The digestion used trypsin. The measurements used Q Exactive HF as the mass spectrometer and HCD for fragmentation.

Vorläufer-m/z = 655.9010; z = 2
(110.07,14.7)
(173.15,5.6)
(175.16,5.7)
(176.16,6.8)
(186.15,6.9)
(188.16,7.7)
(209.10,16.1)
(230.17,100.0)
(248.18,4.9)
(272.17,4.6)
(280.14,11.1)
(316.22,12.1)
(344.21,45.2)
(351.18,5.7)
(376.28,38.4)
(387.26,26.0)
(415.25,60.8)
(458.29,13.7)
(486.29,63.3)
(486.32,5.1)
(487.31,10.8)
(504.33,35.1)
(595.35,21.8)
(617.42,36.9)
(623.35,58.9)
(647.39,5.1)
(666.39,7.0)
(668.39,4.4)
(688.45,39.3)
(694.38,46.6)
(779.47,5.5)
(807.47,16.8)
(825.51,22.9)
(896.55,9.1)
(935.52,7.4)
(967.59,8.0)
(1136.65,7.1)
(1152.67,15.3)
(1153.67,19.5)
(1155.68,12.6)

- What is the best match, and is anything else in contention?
  [TMT6plex]-NAAHAIQK[TMT6plex]
Estimated confidence: almost certain

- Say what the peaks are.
  376.28 y1+, 504.33 y2+, 617.42 y3+, 688.45 y4+, 825.51 y5+, 896.55 y6+, 967.59 y7+, 344.21 b1+, 415.25 b2+, 486.29 b3+, 623.35 b4+, 694.38 b5+, 807.47 b6+, 935.52 b7+, 486.32 y2-H2O+, 487.31 y2-NH3+, 316.22 a1+, 387.26 a2+, 458.29 a3+, 595.35 a4+, 666.39 a5+, 779.47 a6+, 647.39 precursor-NH3++, 209.10 internal AH, 280.14 internal AAH, 351.18 internal AAHA, 110.07 imm(H), 230.17 whole tag

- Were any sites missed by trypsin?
  No site was missed.

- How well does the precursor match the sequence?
  With a calculated m/z of 655.9009, the error comes to +0.2 ppm.